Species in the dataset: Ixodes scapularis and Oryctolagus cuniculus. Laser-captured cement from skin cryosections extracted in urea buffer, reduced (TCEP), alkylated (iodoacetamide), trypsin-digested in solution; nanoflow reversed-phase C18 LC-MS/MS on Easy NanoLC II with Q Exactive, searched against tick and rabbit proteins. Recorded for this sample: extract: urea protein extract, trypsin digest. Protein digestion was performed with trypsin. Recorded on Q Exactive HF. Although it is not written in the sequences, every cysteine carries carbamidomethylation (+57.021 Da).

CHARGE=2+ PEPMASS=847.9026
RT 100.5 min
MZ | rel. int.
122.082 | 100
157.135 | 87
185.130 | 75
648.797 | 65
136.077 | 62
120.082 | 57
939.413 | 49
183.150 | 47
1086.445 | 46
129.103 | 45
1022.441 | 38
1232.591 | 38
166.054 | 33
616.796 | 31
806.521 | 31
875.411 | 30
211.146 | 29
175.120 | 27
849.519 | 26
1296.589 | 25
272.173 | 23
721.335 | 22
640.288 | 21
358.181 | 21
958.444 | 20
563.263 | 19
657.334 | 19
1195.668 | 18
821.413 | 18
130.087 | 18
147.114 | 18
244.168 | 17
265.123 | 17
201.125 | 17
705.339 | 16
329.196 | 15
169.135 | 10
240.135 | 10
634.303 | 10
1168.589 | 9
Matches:
- AIVDPIM[+15.9949]SM[+15.9949]ASSMGPR | 80%
- AIVDPIM[+15.9949]SMASSM[+15.9949]GPR | 20%
Organism: Ixodes scapularis
Fragment ions for the first candidate:
m/z 157.135: a2
m/z 175.120: y1
m/z 185.130: b2
m/z 272.173: y2
m/z 329.196: y3
m/z 358.181: internal-PIM[+15.9949]
m/z 616.796: y12-64^2
m/z 634.303: y6
m/z 640.288: y12-17^2
m/z 648.797: y12^2
m/z 705.339: y7
m/z 875.411: y9-64
m/z 939.413: y9
m/z 1022.441: y10-64
m/z 1086.445: y10
m/z 1232.591: y12-64
m/z 1296.589: y12